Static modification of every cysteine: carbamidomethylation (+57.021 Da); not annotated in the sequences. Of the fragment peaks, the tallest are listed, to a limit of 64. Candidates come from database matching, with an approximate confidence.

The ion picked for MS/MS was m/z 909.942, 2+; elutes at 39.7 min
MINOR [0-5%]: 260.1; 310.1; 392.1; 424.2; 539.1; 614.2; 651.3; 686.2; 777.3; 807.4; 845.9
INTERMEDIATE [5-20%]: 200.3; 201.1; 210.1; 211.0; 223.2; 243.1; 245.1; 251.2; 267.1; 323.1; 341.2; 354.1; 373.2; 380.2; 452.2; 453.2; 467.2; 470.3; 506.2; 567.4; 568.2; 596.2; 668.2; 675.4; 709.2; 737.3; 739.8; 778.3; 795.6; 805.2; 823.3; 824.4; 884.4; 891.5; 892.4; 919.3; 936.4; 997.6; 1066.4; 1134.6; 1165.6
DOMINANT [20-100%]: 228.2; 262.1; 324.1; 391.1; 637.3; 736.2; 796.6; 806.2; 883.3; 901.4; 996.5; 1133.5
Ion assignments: 262.1 y2 +SR, 391.1 y3 +E, 506.2 y4 +D, 637.3 y5 +M, 736.2 y6 +V, 883.3 y7 +F, 996.5 y8 +I, 1133.5 y9 +H, 567.4 y9(2+), 675.4 y11(2+) +SE, 739.8 y12(2+) +E, 796.6 y13(2+) +L, 845.9 y14(2+) +V, 228.2 b2 +QV, 341.2 b3 +L, 470.3 b4 +E, 686.2 b6 +SE, 823.3 b7 +H, 936.4 b8 +I, 245.1 y2-17, 373.2 y3-18, 210.1 b2-18, 323.1 b3-18, 324.1 b3-17, 452.2 b4-18, 453.2 b4-17, 539.1 b5-18, 668.2 b6-18, 806.2 b7-17, 1066.4 b9-17, 1165.6 b10-17, 392.1 y3 M+1, 737.3 y6 M+1, 807.4 b7-17 M+1, 824.4 b7 M+1, 884.4 y7 M+1, 997.6 y8 M+1, 1134.6 y9 M+1
Plausible peptides:
1. QVLESEHIFVMDESR (confidence 99%)
Modifications: none; Theoretical neutral mass: 1817.8618 Da; Intensity explained: 71%; Protein match: Homoserine O-acetyltransferase (metAA, P54167); Residues: 13-27; Organism: Bacillus subtilis; Neutral mass: 1817.869 Da; Residues whose order the peaks leave open: S5-E6, S14-R15

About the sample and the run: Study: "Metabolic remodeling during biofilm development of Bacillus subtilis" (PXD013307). Taxonomy: Bacillus subtilis subsp. subtilis NCIB 3610 = ATCC 6051 = DSM 10. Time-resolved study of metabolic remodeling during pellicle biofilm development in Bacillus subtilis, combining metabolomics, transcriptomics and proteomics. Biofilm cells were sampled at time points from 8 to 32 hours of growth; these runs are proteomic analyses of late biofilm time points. Sample details: strain: NCIB 3610; material: pellicle biofilm cells; time: 28 h. Protein digestion was performed with trypsin. Precursor fragmentation: HCD. Fragment tolerance: 0.5 m/z.